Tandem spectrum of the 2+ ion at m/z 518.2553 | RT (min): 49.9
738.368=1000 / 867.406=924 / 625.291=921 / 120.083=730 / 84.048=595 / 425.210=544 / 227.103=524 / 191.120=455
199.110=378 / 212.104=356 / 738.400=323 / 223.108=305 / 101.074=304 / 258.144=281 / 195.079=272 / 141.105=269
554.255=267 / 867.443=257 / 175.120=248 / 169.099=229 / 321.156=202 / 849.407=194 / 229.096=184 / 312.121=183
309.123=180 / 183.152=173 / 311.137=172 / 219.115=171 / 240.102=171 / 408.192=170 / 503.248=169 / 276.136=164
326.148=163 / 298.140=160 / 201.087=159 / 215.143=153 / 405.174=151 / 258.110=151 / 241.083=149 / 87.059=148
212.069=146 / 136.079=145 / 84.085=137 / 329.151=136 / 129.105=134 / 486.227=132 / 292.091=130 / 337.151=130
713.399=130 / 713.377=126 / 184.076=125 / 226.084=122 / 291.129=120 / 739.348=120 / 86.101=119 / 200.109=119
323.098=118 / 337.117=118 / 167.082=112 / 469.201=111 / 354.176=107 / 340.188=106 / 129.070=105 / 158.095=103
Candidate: APELAESYR
P(correct): 99%
Modified residues: none
Chemical formula: C45H70N12O16
Theoretical neutral mass: 1034.5033 Da
Precursor error: -7.0 ppm
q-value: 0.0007
Precursor neutral mass: 1034.496 Da
Annotated peaks: 175.12 is y1, 425.21 is y3, 554.26 is y4, 625.29 is y5, 738.37 is y6, 867.41 is y7, 169.10 is b2, 298.14 is b3, 158.10 is y1-NH3, 321.16 is y2-NH3, 408.19 is y3-NH3, 849.41 is y7-H2O, 141.11 is a2, 340.19 is int PEL

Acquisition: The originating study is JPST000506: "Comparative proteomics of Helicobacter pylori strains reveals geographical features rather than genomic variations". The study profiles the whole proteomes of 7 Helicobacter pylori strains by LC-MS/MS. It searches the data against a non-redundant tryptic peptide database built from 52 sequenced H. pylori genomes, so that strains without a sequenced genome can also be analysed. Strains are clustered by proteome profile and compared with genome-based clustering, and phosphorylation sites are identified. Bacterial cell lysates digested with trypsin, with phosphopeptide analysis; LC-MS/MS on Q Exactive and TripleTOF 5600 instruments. Experimental condition: organism: Helicobacter pylori. The proteins underwent trypsin digestion.